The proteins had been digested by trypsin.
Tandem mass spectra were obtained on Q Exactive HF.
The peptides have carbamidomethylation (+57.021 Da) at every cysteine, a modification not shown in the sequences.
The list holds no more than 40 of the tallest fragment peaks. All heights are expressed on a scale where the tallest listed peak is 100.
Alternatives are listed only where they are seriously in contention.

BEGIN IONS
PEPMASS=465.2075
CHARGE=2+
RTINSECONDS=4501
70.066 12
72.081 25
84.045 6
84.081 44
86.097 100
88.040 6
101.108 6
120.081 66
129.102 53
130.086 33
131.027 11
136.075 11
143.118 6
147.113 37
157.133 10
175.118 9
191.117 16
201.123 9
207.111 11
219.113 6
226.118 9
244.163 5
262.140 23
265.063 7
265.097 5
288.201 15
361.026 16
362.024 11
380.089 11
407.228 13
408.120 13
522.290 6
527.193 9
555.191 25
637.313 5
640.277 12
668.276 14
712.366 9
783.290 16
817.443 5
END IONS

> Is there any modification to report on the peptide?
Yes, as follows: oxidation on M1.

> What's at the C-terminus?
That is lysine (K).

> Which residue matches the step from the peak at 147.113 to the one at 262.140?
Observed 115.027, residue mass 115.027, matched to aspartate (D).

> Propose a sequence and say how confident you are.
M[Oxidation]MEFLDK - 85%; else MM[Oxidation]EFLDK - 10%
Localization is not certain.

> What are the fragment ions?
84.045 imm(E-H2O); 84.081 imm(K-NH3); 86.097 imm(L/I); 88.040 imm(D); 101.108 imm(K); 120.081 imm(F); 129.102 y1-H2O; 130.086 y1-NH3; 147.113 y1; 262.140 y2; 408.120 b3; 522.290 y4; 527.193 a4; 555.191 b4; 640.277 a5; 668.276 b5; 783.290 b6

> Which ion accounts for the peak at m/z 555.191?
The ion b4 gives the peak at m/z 555.191; it corresponds to the first 4 residues (MMEF), charge 1+.

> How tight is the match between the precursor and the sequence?
Compared with the calculated m/z (465.2090), the error amounts to -3.2 ppm.

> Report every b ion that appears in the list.
b3, b4, b5 and b6.